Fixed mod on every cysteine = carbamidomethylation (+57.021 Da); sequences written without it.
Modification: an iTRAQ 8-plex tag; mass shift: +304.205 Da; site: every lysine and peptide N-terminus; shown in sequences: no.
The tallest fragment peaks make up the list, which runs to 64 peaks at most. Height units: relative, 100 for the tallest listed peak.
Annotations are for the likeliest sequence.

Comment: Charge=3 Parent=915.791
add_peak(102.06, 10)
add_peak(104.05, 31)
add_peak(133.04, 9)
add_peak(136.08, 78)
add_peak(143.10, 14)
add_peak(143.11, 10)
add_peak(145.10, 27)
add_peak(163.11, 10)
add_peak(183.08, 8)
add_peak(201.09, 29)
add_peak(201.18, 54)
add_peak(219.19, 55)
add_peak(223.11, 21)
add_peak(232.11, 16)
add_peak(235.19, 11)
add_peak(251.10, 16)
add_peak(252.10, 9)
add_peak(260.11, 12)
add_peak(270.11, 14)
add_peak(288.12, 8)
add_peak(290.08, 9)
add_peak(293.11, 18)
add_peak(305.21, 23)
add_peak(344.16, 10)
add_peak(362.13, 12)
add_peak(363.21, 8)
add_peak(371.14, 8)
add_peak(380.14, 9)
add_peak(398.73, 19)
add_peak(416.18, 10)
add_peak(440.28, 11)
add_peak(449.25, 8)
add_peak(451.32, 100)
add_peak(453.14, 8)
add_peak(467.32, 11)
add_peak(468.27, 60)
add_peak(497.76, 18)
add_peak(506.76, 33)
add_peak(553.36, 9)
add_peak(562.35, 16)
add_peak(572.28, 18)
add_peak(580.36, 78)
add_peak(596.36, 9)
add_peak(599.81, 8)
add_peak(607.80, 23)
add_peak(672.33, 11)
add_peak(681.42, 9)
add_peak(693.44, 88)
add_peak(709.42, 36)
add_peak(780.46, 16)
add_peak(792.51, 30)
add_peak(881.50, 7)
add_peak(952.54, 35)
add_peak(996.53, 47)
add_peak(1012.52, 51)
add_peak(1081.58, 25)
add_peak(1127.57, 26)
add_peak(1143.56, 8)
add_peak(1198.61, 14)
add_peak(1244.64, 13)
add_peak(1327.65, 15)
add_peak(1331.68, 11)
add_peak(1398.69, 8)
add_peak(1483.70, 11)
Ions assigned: 451.32 is y1 +K, 580.36 is y2 +E, 693.44 is y3 +L, 792.51 is y4 +V, 952.54 is y5 +C, 1081.58 is y6 +E, 1244.64 is y7 +Y, 1331.68 is y8 +S, 468.27 is b1 +Y, 709.42 is b3 +IQ, 780.46 is b4 +A, 881.50 is b5 +T, 996.53 is b6 +D, 1143.56 is b7 +M(ox), 562.35 is y2-H2O, 1483.70 is b11-H2O, 440.28 is a1, 553.36 is a2, 681.42 is a3, 183.08 is internal AE-H2O, 201.09 is internal AE, 223.11 is internal SY-CO, 232.11 is internal CV-CO, 251.10 is internal SY, 260.11 is internal CV, 270.11 is internal ATD-H2O, 288.12 is internal ATD, 290.08 is internal EC, 293.11 is internal YE, 380.14 is internal SYE, 416.18 is internal QATD, 453.14 is internal YEC, 102.06 is imm E, 104.05 is imm M, 133.04 is imm C(cam), 136.08 is imm Y, 305.21 is whole tag
Proposed peptides: {"YIQATDM(ox)AEASYECVLEK": "99%"}
Formula: C105[13C]14H189N27[15N]2O40S2 | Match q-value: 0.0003 | From protein: Cofilin/actin-depolymerizing factor (C7M84_014722, A0A3R7Q305) | Location: 124-141 | Protein's organism: Penaeus vannamei | Observed mass: 2744.351 Da | Stretches of unproven order: I2-Q3, A8-A10

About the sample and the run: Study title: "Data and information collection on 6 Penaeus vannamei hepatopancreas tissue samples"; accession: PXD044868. Source organism: Penaeus vannamei. Sample details: material: hepatopancreas; treatment: white spot syndrome virus infection; time: 12 h post infection. For digestion, trypsin was used. Data acquired on Q Exactive HF.